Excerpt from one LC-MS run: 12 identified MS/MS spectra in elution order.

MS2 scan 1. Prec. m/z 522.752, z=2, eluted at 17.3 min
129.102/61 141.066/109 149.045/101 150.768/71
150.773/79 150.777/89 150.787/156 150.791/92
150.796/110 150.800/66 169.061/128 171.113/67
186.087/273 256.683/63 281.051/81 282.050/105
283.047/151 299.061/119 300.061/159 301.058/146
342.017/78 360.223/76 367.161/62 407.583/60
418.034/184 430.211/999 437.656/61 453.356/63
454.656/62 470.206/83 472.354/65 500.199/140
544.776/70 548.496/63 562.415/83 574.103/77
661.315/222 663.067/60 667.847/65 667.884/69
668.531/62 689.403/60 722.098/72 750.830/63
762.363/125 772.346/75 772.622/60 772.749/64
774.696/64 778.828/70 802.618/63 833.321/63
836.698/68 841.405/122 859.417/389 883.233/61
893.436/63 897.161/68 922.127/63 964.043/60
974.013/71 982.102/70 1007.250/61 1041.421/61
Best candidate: ANPTADDVNK (90%)
Chemical formula: C42H69N13O18; Calculated monoisotopic mass: 1043.4884 Da; Share of listed intensity explained: 38%; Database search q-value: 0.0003; Measured neutral mass: 1043.489 Da
Explained peaks: 129.102 -> y1-H2O; 169.061 -> b2-NH3; 186.087 -> b2; 360.223 -> y3; 367.161 -> b4-NH3; 430.211 -> y8++; 500.199 -> int PTADD; 661.315 -> y6; 762.363 -> y7; 841.405 -> y8-H2O; 859.417 -> y8

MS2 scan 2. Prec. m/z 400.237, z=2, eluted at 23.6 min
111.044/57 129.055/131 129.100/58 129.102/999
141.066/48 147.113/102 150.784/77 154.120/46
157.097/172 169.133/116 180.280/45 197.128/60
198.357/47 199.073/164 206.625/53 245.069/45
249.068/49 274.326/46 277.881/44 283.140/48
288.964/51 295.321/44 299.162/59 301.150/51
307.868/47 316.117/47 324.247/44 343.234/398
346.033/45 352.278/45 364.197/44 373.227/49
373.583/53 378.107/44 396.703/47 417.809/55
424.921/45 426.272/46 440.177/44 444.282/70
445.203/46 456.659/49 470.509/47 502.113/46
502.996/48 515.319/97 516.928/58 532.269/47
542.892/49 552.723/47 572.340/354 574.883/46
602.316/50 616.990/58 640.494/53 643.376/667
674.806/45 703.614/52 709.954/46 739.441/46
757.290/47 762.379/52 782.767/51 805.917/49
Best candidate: GVAGATPVK (99%)
Chemical formula: C35H62N10O11; Calculated monoisotopic mass: 798.4600 Da; Share of listed intensity explained: 53%; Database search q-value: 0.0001; Measured neutral mass: 798.459 Da
Explained peaks: 129.102 -> a2; 147.113 -> y1; 157.097 -> b2; 169.133 -> int PV-CO; 197.128 -> int PV; 301.150 -> int AGAT; 343.234 -> y3; 426.272 -> y4-H2O; 444.282 -> y4; 515.319 -> y5; 572.340 -> y6; 643.376 -> y7

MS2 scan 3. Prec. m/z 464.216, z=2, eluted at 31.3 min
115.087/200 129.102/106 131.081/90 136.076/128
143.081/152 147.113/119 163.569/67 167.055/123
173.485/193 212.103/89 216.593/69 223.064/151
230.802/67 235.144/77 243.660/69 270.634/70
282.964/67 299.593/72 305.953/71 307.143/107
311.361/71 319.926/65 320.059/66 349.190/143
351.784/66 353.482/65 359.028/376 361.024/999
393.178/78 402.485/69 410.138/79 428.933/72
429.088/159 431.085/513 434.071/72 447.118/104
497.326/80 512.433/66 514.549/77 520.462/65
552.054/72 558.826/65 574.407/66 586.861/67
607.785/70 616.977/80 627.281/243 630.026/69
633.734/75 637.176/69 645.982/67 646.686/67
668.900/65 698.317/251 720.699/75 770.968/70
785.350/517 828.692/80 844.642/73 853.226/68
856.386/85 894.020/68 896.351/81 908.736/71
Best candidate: AASAYDMAK (99%)
Chemical formula: C39H62N10O14S; Calculated monoisotopic mass: 926.4168 Da; Share of listed intensity explained: 28%; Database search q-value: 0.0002; Measured neutral mass: 926.417 Da
Explained peaks: 115.087 -> a2; 129.102 -> y1-H2O; 136.076 -> imm. Y; 143.081 -> b2; 147.113 -> y1; 212.103 -> b3-H2O; 349.190 -> y3; 393.178 -> y7++; 410.138 -> int YDM; 627.281 -> y5; 698.317 -> y6; 785.350 -> y7; 856.386 -> y8

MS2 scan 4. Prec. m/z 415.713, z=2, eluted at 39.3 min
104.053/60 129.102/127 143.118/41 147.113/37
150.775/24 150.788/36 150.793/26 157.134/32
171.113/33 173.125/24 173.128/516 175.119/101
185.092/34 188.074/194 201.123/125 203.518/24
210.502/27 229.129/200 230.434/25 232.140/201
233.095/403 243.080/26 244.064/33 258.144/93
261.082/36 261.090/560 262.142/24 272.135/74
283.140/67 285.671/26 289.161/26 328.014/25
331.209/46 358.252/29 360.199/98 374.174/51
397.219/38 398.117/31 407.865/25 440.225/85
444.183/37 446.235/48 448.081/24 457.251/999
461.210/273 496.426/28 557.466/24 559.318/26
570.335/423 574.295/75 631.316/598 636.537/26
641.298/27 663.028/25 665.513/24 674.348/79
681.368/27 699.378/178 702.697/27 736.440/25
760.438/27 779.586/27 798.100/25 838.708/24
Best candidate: MELPANR (99%)
Chemical formula: C34H59N11O11S; Calculated monoisotopic mass: 829.4116 Da; Share of listed intensity explained: 50%; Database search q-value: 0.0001; Measured neutral mass: 829.411 Da
Explained peaks: 104.053 -> imm. M; 175.119 -> y1; 229.129 -> y4++; 233.095 -> a2; 243.080 -> b2-H2O; 261.090 -> b2; 272.135 -> y2-NH3; 283.140 -> int PAN; 285.671 -> y5++; 289.161 -> y2; 360.199 -> y3; 374.174 -> b3; 440.225 -> y4-NH3; 457.251 -> y4; 570.335 -> y5; 681.368 -> y6-H2O; 699.378 -> y6

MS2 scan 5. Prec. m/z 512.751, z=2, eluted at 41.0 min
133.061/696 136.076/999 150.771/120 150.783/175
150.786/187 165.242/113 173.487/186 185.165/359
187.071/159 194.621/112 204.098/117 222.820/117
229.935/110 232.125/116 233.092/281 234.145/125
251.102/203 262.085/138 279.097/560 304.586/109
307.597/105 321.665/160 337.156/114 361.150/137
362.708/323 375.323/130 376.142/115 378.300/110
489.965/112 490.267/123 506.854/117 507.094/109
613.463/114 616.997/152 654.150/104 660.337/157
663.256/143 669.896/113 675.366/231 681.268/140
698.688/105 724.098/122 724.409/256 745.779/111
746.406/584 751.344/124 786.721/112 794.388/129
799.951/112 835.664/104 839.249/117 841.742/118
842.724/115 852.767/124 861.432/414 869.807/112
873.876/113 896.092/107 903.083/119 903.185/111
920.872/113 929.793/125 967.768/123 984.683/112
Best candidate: YDAEQALSK (98%)
Chemical formula: C44H69N11O17; Calculated monoisotopic mass: 1023.4873 Da; Share of listed intensity explained: 27%; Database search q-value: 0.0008; Measured neutral mass: 1023.487 Da
Explained peaks: 136.076 -> imm. Y; 234.145 -> y2; 251.102 -> a2; 279.097 -> b2; 675.366 -> y6; 746.406 -> y7; 861.432 -> y8

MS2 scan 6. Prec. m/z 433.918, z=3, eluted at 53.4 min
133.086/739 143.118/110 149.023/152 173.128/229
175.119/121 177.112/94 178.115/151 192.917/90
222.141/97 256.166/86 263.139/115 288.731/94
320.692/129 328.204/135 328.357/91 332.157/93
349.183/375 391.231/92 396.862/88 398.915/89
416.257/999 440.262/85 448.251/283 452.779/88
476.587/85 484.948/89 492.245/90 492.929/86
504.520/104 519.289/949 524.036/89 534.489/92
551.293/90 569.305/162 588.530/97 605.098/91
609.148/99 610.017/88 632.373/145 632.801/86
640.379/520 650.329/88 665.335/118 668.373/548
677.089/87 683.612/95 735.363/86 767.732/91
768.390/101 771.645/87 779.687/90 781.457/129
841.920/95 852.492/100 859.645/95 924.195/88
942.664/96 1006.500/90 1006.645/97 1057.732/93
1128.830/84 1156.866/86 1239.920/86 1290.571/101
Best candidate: LDRPSVIAVSSR (99%)
Chemical formula: C55H98N18O18; Calculated monoisotopic mass: 1298.7306 Da; Share of listed intensity explained: 36%; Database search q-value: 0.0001; Measured neutral mass: 1298.732 Da
Explained peaks: 175.119 -> y1; 332.157 -> y3-NH3; 349.183 -> y3; 391.231 -> b7++; 440.262 -> int RPSV; 448.251 -> y4; 519.289 -> y5; 551.293 -> b5-H2O; 569.305 -> b5; 632.373 -> y6; 640.379 -> a6; 668.373 -> b6; 781.457 -> b7; 852.492 -> b8

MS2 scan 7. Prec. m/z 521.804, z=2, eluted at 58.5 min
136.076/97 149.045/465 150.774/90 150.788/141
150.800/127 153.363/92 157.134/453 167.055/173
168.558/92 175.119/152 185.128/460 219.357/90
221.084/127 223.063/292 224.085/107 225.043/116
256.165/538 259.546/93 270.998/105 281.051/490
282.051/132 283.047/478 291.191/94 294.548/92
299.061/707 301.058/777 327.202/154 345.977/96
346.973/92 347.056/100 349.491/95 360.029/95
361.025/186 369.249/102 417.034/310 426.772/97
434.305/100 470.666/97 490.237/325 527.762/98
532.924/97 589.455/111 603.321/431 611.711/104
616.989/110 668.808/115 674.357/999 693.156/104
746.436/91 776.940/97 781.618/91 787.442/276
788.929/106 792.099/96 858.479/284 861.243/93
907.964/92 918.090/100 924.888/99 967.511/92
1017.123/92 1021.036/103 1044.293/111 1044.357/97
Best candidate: LAALALSNNR (99%)
Chemical formula: C44H79N15O14; Calculated monoisotopic mass: 1041.5931 Da; Share of listed intensity explained: 33%; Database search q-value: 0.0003; Measured neutral mass: 1041.593 Da
Explained peaks: 157.134 -> a2; 175.119 -> y1; 185.128 -> b2; 256.165 -> b3; 327.202 -> int AALA; 369.249 -> b4; 490.237 -> y4; 603.321 -> y5; 674.357 -> y6; 787.442 -> y7; 858.479 -> y8

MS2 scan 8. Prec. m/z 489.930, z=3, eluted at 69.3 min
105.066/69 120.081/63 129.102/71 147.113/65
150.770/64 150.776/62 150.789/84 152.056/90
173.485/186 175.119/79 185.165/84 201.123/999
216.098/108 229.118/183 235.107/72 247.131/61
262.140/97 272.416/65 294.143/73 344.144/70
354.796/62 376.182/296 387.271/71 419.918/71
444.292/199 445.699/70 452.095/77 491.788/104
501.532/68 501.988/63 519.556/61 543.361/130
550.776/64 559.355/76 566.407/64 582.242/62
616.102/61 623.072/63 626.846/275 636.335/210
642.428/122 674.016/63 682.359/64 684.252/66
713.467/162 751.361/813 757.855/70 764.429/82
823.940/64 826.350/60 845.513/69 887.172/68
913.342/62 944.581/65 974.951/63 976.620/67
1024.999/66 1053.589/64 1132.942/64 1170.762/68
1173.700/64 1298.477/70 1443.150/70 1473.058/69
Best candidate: SQGVDHMAVVGVIR (99%)
Chemical formula: C62H106N20O19S; Calculated monoisotopic mass: 1466.7664 Da; Share of listed intensity explained: 17%; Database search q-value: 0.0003; Measured neutral mass: 1466.768 Da
Explained peaks: 175.119 -> y1; 216.098 -> b2; 387.271 -> y3; 444.292 -> y4; 543.361 -> y5; 626.846 -> y12++; 642.428 -> y6; 682.359 -> y13-NH3++; 713.467 -> y7; 826.350 -> b8

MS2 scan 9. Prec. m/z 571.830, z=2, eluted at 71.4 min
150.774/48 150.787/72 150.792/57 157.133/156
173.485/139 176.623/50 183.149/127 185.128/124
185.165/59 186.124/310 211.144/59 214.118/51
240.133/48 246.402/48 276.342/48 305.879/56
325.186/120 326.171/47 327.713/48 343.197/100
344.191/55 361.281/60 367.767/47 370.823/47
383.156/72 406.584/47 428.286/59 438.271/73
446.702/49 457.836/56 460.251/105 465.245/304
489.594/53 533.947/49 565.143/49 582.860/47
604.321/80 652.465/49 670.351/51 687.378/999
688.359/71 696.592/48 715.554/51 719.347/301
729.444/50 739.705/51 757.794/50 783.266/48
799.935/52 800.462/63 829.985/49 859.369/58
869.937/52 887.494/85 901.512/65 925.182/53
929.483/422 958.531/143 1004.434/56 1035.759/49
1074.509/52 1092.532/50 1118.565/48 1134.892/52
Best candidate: LAASIPGISGTR (90%)
Chemical formula: C49H87N15O16; Calculated monoisotopic mass: 1141.6455 Da; Share of listed intensity explained: 32%; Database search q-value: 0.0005; Measured neutral mass: 1141.645 Da
Explained peaks: 157.133 -> a2; 185.128 -> b2; 325.186 -> b4-H2O; 343.197 -> b4; 344.191 -> y7++; 438.271 -> b5-H2O; 670.351 -> y7-NH3; 687.378 -> y7; 800.462 -> y8; 887.494 -> y9; 958.531 -> y10

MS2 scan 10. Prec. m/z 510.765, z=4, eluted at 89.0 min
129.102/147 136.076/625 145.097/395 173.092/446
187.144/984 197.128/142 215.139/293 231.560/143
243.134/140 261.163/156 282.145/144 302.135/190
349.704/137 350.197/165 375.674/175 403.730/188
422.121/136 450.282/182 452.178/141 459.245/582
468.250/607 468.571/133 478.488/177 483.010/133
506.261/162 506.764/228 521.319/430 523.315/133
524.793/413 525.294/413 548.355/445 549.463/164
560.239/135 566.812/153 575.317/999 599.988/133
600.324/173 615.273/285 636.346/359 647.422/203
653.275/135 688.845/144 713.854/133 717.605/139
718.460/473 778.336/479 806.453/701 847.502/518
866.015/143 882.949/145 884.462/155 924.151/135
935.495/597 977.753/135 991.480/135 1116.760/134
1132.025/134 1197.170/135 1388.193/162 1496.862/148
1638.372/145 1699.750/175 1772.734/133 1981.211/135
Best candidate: NENKEYLTIEGLDAFRK (99%)
Chemical formula: C90H142N24O30; Calculated monoisotopic mass: 2039.0324 Da; Share of listed intensity explained: 54%; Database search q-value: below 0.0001; Measured neutral mass: 2039.031 Da
Explained peaks: 129.102 -> y1-H2O; 136.076 -> imm. Y; 187.144 -> int LT-CO; 197.128 -> int LT-H2O; 215.139 -> int LT; 243.134 -> int IE; 261.163 -> y4++; 350.197 -> y9+++; 403.730 -> y7++; 450.282 -> y3; 459.245 -> y8-H2O++; 468.250 -> y8++; 506.261 -> precursor-H2O++++; 521.319 -> y4; 524.793 -> y9++; 525.294 -> y9++ isotope; 575.317 -> y10++; 615.273 -> b5; 636.346 -> y5; 778.336 -> b6; 806.453 -> y7; 935.495 -> y8

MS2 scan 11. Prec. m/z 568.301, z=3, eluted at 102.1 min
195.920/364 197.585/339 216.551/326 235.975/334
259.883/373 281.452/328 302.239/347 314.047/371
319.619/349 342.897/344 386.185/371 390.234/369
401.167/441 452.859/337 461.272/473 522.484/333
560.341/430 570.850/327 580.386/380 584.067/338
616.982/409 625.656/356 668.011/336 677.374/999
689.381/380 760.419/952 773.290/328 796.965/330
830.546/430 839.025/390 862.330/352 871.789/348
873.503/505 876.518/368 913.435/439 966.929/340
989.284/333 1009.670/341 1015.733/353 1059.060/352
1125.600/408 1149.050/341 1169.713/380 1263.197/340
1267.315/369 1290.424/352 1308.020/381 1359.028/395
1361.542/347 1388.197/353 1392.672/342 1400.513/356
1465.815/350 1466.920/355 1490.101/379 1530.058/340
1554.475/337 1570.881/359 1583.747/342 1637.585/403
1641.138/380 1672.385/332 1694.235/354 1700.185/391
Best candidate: AAEEVATSALAEVAAATK (90%)
Chemical formula: C72H123N19O28; Calculated monoisotopic mass: 1701.8785 Da; Share of listed intensity explained: 14%; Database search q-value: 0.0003; Measured neutral mass: 1701.881 Da
Explained peaks: 390.234 -> y4; 401.167 -> b4; 461.272 -> y5; 560.341 -> y6; 689.381 -> y7; 760.419 -> y8; 873.503 -> y9

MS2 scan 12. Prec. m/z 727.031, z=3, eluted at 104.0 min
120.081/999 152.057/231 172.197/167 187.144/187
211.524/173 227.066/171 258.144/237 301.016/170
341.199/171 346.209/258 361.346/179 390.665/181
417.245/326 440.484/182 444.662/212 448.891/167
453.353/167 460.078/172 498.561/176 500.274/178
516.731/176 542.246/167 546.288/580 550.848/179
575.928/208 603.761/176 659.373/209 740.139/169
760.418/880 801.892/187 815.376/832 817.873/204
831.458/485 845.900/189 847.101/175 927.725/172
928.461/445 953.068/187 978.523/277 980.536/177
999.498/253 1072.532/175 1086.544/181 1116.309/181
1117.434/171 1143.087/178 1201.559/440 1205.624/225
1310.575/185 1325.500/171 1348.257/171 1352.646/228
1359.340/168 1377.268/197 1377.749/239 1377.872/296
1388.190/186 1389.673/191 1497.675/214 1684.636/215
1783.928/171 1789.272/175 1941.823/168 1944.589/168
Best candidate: KLEEAEDLASDFATLEAAQK (99%)
Chemical formula: C94H151N23O36; Calculated monoisotopic mass: 2178.0692 Da; Share of listed intensity explained: 41%; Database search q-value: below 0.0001; Measured neutral mass: 2178.071 Da
Explained peaks: 120.081 -> imm. F; 258.144 -> y2-NH3; 346.209 -> y3; 417.245 -> y4; 500.274 -> b4; 546.288 -> y5; 659.373 -> y6; 760.418 -> y7; 815.376 -> b7; 831.458 -> y8; 928.461 -> b8; 978.523 -> y9; 999.498 -> b9; 1201.559 -> b11

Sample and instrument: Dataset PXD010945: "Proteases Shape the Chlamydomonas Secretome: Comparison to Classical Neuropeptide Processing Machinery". The sample under study is from Chlamydomonas reinhardtii. Sample details: material: soluble secretome of mating gametes; extract: SDS-PAGE gel slice, tryptic digest. Proteolytic enzyme: trypsin. Instrument = Orbitrap Fusion.